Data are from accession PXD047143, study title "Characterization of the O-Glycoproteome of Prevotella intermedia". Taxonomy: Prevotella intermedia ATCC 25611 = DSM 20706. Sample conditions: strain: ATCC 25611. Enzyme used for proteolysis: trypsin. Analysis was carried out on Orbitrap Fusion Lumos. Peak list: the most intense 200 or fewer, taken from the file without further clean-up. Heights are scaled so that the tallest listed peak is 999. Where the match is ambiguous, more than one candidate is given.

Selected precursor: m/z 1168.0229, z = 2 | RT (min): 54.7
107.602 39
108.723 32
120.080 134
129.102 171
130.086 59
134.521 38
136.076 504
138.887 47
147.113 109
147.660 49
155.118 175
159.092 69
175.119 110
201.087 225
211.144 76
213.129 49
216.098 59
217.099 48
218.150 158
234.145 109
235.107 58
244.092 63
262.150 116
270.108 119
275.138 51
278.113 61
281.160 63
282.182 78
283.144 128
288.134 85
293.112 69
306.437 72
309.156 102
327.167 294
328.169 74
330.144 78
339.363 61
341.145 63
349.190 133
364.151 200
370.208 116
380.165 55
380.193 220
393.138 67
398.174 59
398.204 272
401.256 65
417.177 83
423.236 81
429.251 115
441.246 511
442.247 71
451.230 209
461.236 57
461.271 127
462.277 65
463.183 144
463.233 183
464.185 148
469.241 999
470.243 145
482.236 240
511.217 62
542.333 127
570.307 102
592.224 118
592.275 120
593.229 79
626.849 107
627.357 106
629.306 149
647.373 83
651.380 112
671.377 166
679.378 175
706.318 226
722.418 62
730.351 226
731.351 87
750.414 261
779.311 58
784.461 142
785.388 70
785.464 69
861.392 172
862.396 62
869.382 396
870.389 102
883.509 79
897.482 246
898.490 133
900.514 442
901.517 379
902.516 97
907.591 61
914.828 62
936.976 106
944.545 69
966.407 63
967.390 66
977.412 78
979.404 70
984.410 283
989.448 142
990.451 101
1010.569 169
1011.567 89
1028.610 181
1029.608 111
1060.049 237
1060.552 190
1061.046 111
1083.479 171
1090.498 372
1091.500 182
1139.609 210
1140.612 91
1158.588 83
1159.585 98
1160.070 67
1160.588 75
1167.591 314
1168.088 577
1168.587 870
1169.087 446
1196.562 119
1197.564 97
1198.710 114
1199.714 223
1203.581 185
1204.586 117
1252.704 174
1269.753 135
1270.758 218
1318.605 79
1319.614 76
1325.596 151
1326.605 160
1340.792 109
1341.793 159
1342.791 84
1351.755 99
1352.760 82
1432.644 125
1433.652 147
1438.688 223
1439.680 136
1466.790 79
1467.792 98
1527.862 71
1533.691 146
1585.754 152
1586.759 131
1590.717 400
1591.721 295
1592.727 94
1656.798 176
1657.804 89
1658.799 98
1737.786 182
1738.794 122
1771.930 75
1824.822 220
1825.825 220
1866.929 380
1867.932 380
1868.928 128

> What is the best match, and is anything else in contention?
AEYFSFGTNDLTQMTFGYSR
ID confidence: 99%

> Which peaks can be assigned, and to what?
[(120.080, "imm. F"), (136.076, "imm. Y"), (175.119, "y1"), (201.087, "b2"), (262.150, "y2"), (364.151, "b3"), (380.165, "int(MTF)"), (482.236, "y4"), (511.217, "b4"), (629.306, "y5"), (730.351, "y6"), (731.351, "y6+i"), (861.392, "y7"), (862.396, "y7+i"), (989.448, "y8"), (990.451, "y8+i"), (1090.498, "y9"), (1091.500, "y9+i"), (1203.581, "y10"), (1204.586, "y10+i"), (1318.605, "y11"), (1319.614, "y11+i"), (1432.644, "y12"), (1433.652, "y12+i"), (1533.691, "y13"), (1590.717, "y14"), (1591.721, "y14+i"), (1592.727, "y14+2i"), (1737.786, "y15"), (1738.794, "y15+i"), (1824.822, "y16"), (1825.825, "y16+i")]

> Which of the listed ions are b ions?
b2, b3 and b4.

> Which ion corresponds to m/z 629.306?
What appears at m/z 629.306 is y5, namely the last 5 residues (FGYSR), charge 1+.

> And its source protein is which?
Pyruvate, phosphate dikinase (CLI71_02495, A0A2A6EHQ0), residues 793 to 812 (other genes whose proteins hold it: 11).

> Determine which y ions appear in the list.
y1, y2, y4, y5, y6, y7, y8, y9, y10, y11, y12, y13, y14, y15 and y16.